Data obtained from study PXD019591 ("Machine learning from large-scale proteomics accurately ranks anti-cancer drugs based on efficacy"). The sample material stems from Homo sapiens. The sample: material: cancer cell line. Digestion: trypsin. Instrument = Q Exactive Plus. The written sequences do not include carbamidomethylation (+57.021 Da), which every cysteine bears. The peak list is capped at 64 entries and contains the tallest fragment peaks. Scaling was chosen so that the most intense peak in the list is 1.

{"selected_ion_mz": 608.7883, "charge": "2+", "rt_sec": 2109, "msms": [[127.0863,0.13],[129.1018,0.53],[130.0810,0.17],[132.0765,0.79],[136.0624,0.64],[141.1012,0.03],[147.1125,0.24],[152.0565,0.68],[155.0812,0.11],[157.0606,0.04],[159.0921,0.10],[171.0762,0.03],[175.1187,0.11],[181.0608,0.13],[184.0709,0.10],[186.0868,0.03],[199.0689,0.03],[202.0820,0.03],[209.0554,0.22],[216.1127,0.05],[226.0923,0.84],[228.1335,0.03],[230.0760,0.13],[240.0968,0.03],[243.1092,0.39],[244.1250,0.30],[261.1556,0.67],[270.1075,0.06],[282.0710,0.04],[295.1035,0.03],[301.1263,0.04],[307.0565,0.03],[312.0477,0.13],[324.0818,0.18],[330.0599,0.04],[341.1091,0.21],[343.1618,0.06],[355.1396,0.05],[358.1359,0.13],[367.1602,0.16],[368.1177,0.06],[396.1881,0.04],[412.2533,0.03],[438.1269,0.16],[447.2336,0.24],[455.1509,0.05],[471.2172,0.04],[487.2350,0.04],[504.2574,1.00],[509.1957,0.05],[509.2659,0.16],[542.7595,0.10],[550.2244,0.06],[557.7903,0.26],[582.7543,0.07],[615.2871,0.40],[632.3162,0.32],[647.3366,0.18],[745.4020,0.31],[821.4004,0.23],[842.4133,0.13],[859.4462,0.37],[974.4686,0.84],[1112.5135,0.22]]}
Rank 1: NQDNLQGWNK
Probability correct: 99%
PTMs: none | Theoretical neutral mass: 1215.5632 Da | Mass error: -1.0 ppm | Intensity explained: 49% | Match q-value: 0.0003 | Species: Homo sapiens | Order not fixed by the main ion series: N1-Q2
Assignments: y1 147.1125; y2 261.1556; y3 447.2336; y4 504.2574; y5 632.3162; y6 745.4020; y7 859.4462; y8 974.4686; b2 243.1092; b3 358.1359; y1-H2O 129.1018; y4-NH3 487.2350; y5-NH3 615.2871; y7-NH3 842.4133; y9-H2O 2+ 542.7595; b3-NH3 341.1091; b4-NH3 455.1509; int QG 186.0868; int DN-CO 202.0820; int NL 228.1335; int DN 230.0760; int DNL 343.1618; int QDNL 471.2172; W immonium 159.0921